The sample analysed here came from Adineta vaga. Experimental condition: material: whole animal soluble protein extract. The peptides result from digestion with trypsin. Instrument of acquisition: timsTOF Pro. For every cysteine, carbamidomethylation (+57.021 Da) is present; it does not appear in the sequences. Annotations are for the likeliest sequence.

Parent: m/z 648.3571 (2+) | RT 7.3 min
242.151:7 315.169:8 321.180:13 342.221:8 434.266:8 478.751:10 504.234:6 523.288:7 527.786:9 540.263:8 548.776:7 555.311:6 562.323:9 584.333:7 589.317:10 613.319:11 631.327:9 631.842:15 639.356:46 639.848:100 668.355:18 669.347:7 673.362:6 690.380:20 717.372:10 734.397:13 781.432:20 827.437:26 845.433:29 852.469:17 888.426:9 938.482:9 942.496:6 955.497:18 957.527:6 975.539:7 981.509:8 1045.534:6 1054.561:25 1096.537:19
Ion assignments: y3 (321.180); y4 (434.266); y5 (562.323); y6 (690.380); y7 (827.437); y8 (955.497); y9 (1054.561); y9++ (527.786); y10++ (584.333); b2 (242.151); b6 (734.397); b8 (975.539); y6-NH3 (673.362); y8-NH3 (938.482); b5-NH3 (589.317); b6-NH3 (717.372); b7-NH3 (845.433); b8-H2O (957.527); b9-NH3 (1045.534); prec-H2O++ (639.356); prec-NH3++ (639.848)
Likeliest peptide: QLVQHQQLSSK
Posterior probability: 99%
Not ruled out: none found
Mods: none
Molecular formula: C55H94N18O18
Calculated monoisotopic mass: 1294.6993 Da
Precursor error: +0.2 ppm
Intensity explained: 66%
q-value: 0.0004
Measured neutral mass: 1294.700 Da
Stretches of unproven order: S9-K11
Likely interfering peptide: AKDEALNHEIR/2 at m/z 648.34, with b3 (315.169); y6 (781.432); y7 (852.469); y8 (981.509); y9 (1096.537)